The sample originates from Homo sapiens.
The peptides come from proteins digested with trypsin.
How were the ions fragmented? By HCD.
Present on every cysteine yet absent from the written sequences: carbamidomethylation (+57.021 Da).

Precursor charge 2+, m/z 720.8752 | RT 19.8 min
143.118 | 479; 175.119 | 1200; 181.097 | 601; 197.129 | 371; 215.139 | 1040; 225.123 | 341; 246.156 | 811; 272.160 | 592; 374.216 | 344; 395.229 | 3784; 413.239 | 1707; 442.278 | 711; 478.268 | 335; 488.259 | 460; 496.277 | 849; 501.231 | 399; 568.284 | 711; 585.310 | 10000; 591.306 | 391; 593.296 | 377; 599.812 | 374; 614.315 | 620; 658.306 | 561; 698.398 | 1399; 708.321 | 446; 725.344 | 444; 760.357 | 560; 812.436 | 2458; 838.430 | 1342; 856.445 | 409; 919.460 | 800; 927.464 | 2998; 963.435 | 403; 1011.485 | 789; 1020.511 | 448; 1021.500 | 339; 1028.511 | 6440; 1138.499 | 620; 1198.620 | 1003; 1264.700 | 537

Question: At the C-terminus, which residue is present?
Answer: R, that is, arginine.

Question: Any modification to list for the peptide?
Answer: Yes, it has acetylation on K3.

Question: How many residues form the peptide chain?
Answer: 12 residues.

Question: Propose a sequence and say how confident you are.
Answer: ELK(+42.01)TDNLPNQAR (prob. 0.90) or (+42.01)-ELKTDNLPNQAR (prob. 0.05)

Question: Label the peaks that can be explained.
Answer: y5 (585.310), y9 (1028.511), b3-H2O (395.229), y8 (927.464), y7 (812.436), b3 (413.239), y6 (698.398), b7-H2O (838.430), y1 (175.119), a2 (215.139), y10 (1198.620), b4-H2O (496.277), y2 (246.156), y9-NH3 (1011.485), y5-NH3 (568.284), internal-K(+42.01)T (272.160), imm. K(ac) (143.118), y4 (488.259), b6-H2O (725.344), b7 (856.445), internal-K(+42.01)TDN (501.231), y10^2+ (599.812), y3 (374.216), b2-H2O (225.123)

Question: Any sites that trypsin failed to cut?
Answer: None were missed.